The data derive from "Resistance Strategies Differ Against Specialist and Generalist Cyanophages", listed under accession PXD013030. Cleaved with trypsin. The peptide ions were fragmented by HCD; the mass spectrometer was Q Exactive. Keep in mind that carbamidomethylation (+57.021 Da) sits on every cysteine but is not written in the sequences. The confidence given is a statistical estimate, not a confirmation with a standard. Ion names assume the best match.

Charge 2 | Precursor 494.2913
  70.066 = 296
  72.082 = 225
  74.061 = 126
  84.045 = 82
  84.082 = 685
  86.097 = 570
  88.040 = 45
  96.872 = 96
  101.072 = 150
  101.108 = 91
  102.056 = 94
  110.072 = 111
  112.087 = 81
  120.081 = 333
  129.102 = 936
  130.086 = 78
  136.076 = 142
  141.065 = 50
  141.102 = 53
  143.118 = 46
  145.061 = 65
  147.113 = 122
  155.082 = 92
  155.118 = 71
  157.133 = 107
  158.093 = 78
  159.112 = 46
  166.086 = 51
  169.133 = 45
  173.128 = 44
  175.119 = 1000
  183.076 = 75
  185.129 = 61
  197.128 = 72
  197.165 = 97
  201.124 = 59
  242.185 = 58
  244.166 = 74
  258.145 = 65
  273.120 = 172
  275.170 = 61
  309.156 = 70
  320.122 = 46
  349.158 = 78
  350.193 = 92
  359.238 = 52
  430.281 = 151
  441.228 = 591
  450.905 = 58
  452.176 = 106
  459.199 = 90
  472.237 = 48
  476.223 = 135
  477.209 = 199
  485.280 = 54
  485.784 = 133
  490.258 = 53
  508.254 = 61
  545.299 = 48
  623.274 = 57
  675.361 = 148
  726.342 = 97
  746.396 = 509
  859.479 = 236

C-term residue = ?
R (arginine).

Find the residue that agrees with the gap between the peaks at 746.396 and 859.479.
For a gap of 113.083, the match is leucine or isoleucine (L/I), with residue mass 113.084.

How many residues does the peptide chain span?
Residue count: 8.

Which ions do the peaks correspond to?
175.119 (y1 +R) | 675.361 (y5) | 746.396 (y6 +A) | 859.479 (y7 +L) | 242.185 (b2 +KL) | 158.093 (y1-NH3) | 101.108 (a1) | 84.082 (immonium K-NH3) | 86.097 (immonium L/I) | 110.072 (immonium H) | 112.087 (immonium R-NH3) | 136.076 (immonium Y)

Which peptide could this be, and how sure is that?
KLASYIHR
Match probability: 0.99

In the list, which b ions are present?
b2.

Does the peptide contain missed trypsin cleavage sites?
1, after K1.

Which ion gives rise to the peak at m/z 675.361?
m/z 675.361 is due to y5, that is, the last 5 residues (SYIHR), charge 1+.

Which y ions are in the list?
y1, y5, y6 and y7.